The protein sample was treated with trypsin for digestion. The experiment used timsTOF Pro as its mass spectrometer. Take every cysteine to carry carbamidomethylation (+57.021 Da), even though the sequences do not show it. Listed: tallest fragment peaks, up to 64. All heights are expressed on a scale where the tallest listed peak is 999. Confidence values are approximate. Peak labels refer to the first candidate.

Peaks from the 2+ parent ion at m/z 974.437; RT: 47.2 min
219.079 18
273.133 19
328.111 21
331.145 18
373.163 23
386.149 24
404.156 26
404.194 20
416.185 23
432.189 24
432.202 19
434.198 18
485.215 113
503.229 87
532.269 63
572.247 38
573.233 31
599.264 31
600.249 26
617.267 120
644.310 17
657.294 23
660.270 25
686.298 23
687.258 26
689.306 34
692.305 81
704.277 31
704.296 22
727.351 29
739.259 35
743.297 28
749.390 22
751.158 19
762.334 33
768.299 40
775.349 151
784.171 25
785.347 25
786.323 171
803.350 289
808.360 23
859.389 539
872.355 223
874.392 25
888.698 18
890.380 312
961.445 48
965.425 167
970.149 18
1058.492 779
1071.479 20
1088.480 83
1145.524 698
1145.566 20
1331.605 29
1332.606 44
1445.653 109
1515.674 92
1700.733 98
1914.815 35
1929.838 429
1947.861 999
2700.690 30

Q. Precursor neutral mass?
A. Using (m/z − 1.00728) × 2, the mass is 1946.859 Da.

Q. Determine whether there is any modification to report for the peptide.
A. No, nothing to report.

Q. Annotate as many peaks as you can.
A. 532.269 is y4 | 692.305 is y5 | 961.445 is y8 | 1058.492 is y9 | 1145.524 is y10 | 1331.605 is y11 | 1445.653 is y12 | 859.389 is y15²⁺ | 432.189 is b4 | 503.229 is b5 | 617.267 is b6 | 803.350 is b7 | 890.380 is b8 | 1088.480 is b10 | 657.294 is y11-H2O²⁺ | 1700.733 is y15-NH3 | 485.215 is b5-H2O | 599.264 is b6-H2O | 600.249 is b6-NH3 | 785.347 is b7-H2O | 786.323 is b7-NH3 | 872.355 is b8-H2O | 404.194 is a4 | 965.425 is precursor-H2O²⁺ | 1947.861 is precursor | 1332.606 is y11 M+1

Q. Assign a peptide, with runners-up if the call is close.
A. MVNSANWSPTPACEEVR (almost certain)

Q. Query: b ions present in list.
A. b4, b5, b6, b7, b8 and b10.

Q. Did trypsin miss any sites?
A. No missed sites.

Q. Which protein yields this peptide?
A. Complement factor H (LOC110524788, A0A8C7PFF8, Oncorhynchus mykiss), residues 261 to 277 (shared; other genes: 2).

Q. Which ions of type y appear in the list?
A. y4, y5, y8, y9, y10, y11, y12 and y15.